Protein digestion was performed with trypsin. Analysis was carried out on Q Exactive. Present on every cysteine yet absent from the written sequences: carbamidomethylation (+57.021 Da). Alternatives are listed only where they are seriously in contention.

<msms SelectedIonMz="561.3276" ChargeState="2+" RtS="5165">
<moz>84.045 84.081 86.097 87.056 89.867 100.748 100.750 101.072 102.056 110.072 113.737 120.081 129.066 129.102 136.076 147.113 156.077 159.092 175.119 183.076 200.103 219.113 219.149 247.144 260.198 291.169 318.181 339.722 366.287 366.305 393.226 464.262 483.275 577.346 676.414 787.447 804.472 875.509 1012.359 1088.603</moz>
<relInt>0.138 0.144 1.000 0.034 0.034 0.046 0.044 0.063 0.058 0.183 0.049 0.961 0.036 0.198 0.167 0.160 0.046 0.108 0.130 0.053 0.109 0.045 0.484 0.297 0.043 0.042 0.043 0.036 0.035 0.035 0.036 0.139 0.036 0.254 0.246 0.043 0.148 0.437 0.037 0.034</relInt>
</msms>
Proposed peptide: VFAQVLAAFR
Confidence: 0.99
Not ruled out: -
Modifications: none | Chemical formula: C54H84N14O12 | Calculated monoisotopic mass: 1120.6393 Da | Mass error: +1.2 ppm | Backbone bonds with an ion: 7 of 9 | Measured neutral mass: 1120.641 Da
Assigned peaks: 86.097 is imm L/I | 120.081 is imm F | 219.149 is a2 | 875.509 is y8 | 247.144 is b2 | 577.346 is y5 | 676.414 is y6 | 804.472 is y7 | 464.262 is y4 | 84.045 is imm Q-NH3 | 175.119 is y1 | 200.103 is int. AQ | 101.072 is imm Q | 219.113 is int. FA | 318.181 is b3 | 787.447 is y7-NH3 | 393.226 is y3